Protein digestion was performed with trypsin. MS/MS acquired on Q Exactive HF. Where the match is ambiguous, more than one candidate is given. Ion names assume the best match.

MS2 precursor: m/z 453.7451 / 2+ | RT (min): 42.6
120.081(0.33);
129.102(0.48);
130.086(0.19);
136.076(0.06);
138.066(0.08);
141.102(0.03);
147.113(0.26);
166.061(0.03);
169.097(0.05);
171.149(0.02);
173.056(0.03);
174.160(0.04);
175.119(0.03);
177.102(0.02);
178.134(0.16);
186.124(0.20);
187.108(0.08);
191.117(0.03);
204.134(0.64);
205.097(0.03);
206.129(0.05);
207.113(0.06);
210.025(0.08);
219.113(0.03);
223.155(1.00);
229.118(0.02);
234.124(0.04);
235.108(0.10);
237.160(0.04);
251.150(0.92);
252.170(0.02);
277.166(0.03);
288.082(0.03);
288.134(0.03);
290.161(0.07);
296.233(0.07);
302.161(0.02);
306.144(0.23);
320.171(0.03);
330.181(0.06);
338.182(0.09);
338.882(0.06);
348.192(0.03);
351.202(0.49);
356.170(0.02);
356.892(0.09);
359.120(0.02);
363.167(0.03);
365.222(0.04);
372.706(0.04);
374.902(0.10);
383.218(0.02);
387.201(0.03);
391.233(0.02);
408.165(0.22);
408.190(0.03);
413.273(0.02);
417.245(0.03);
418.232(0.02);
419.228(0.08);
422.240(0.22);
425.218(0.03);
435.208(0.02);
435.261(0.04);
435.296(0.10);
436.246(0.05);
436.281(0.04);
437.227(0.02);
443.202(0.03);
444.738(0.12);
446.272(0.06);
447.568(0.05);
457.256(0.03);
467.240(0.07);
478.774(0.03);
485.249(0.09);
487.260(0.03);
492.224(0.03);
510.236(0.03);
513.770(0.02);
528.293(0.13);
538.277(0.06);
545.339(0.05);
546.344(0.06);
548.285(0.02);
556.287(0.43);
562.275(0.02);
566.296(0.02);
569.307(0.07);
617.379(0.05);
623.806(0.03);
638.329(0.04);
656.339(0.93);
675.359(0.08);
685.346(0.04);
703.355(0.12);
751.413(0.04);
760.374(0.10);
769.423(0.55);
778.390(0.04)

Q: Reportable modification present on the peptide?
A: No, there is none to report.

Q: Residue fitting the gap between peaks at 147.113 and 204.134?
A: The two peaks differ by 57.021; this matches glycine (G), residue mass 57.021.

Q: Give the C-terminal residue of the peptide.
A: Lysine (K).

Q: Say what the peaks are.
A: 147.11 y1 +K, 204.13 y2 +G, 351.20 y3 +F, 422.24 y4 +A, 569.31 y5 +F, 656.34 y6 +S, 769.42 y7 +L, 251.15 b2 +HL, 338.18 b3 +S, 485.25 b4 +F, 556.29 b5 +A, 703.36 b6 +F, 760.37 b7 +G, 129.10 y1-H2O, 130.09 y1-NH3, 186.12 y2-H2O, 187.11 y2-NH3, 638.33 y6-H2O, 751.41 y7-H2O, 320.17 b3-H2O, 467.24 b4-H2O, 234.12 b4-H2O(2+), 538.28 b5-H2O, 685.35 b6-H2O, 223.16 a2, 457.26 a4, 528.29 a5, 675.36 a6, 444.74 precursor-H2O(2+), 177.10 int FG-CO, 191.12 int FA-CO, 205.10 int FG, 207.11 int SF-CO, 219.11 int FA, 235.11 int SF, 288.13 int SFA-H2O, 306.14 int SFA, 330.18 int LSF-H2O, 348.19 int LSF, 419.23 int LSFA, 120.08 Imm-F

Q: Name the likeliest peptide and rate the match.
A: HLSFAFGK (confidence 0.99)

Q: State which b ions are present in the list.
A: b2, b3, b4, b5, b6 and b7.

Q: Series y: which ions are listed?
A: y1, y2, y3, y4, y5, y6 and y7.